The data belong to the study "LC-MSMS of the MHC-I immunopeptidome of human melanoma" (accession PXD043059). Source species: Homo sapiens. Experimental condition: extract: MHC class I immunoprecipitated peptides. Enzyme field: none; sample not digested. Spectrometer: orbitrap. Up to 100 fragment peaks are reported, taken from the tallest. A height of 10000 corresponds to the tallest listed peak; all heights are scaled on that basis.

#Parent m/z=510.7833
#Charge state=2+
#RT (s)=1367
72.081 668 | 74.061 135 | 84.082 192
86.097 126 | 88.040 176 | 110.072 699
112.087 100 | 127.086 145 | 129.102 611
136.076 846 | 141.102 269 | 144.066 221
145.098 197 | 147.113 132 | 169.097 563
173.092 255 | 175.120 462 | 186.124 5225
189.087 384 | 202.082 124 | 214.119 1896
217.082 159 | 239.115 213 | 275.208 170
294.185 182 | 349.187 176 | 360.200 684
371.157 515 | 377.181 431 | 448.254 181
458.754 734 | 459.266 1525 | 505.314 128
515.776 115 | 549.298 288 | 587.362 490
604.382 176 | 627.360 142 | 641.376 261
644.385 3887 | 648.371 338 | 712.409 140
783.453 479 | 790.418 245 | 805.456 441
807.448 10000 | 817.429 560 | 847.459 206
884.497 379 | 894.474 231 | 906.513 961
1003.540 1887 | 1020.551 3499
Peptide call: NVYGKVANR, confident
Theoretical neutral mass: 1019.5512 Da | Precursor error: +0.8 ppm | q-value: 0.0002 | Neutral mass: 1019.552 Da | Residues the ladder does not order: A7-N8
Peak identities:
ion	m/z
y1	175.120
y3	360.200
y4	459.266
y5	587.362
y5^2+	294.185
y6	644.385
y7	807.448
y8	906.513
b2	214.119
b3	377.181
y6-NH3	627.360
y7-NH3	790.418
a2	186.124
a3	349.187
internal VYGK	448.254
Imm-V	72.081
Imm-K-NH3	84.082
Imm-R-NH3	112.087
Imm-Y	136.076